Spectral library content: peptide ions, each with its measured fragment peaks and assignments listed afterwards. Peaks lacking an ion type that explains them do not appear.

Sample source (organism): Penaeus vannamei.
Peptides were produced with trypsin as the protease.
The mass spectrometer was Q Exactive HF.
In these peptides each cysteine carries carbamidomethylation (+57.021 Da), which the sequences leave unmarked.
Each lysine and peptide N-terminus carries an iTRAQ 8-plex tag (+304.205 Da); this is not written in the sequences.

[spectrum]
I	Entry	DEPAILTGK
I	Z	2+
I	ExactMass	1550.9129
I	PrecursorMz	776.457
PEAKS
305.207 (rel. 22) whole tag
420.233 (rel. 100) b1
451.312 (rel. 22) y1
508.332 (rel. 20) y2
521.280 (rel. 21) a2
549.275 (rel. 60) b2
609.380 (rel. 19) y3
689.371 (rel. 9) a4
717.364 (rel. 30) b4
722.464 (rel. 18) y4
830.450 (rel. 28) b5
943.533 (rel. 16) b6
1003.640 (rel. 27) y7
1044.589 (rel. 9) b7
1132.690 (rel. 9) y8
ID confidence: confident, 99%

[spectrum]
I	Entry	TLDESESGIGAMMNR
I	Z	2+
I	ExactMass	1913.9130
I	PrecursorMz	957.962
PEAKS
104.053 (rel. 14) imm(M)
175.119 (rel. 100) y1
406.257 (rel. 46) b1
519.345 (rel. 15) b2
616.350 (rel. 15) b3-H2O
634.371 (rel. 60) b3
679.298 (rel. 24) y6
763.402 (rel. 13) b4
849.405 (rel. 19) y8
936.432 (rel. 31) y9
948.960 (rel. 34) precursor-H2O++
979.476 (rel. 13) b6
1123.528 (rel. 13) b8
1152.497 (rel. 22) y11
1281.555 (rel. 41) y12
1396.580 (rel. 26) y13
1509.659 (rel. 24) y14
ID confidence: confident, 99%

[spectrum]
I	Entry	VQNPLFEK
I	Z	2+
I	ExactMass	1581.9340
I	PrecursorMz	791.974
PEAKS
305.209 (rel. 65) whole tag
376.284 (rel. 20) a1
404.278 (rel. 100) b1
451.314 (rel. 73) y1
487.255 (rel. 8) int PLFE
532.337 (rel. 37) b2
562.349 (rel. 8) y2-H2O
580.358 (rel. 19) y2
618.384 (rel. 9) a3
646.380 (rel. 75) b3
727.425 (rel. 21) y3
743.434 (rel. 9) b4
856.525 (rel. 17) b5
937.562 (rel. 42) y5
1003.594 (rel. 9) b6
1051.610 (rel. 14) y6
1132.635 (rel. 12) b7
1162.650 (rel. 9) y7-NH3
1179.660 (rel. 14) y7
ID confidence: confident, 99%

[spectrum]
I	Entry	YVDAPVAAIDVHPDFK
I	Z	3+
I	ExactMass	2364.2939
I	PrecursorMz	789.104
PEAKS
110.071 (rel. 100) imm(H)
136.076 (rel. 20) imm(Y)
305.208 (rel. 25) whole tag
451.314 (rel. 29) y1
468.273 (rel. 14) b1
474.265 (rel. 8) y5++
567.340 (rel. 9) b2
581.316 (rel. 6) y7++
598.382 (rel. 16) y2
682.367 (rel. 19) b3
753.405 (rel. 20) b4
810.462 (rel. 42) y4
949.526 (rel. 8) b6
1020.571 (rel. 7) b7
1091.598 (rel. 8) b8
1319.707 (rel. 10) b10
1418.788 (rel. 7) b11
ID confidence: confident, 99%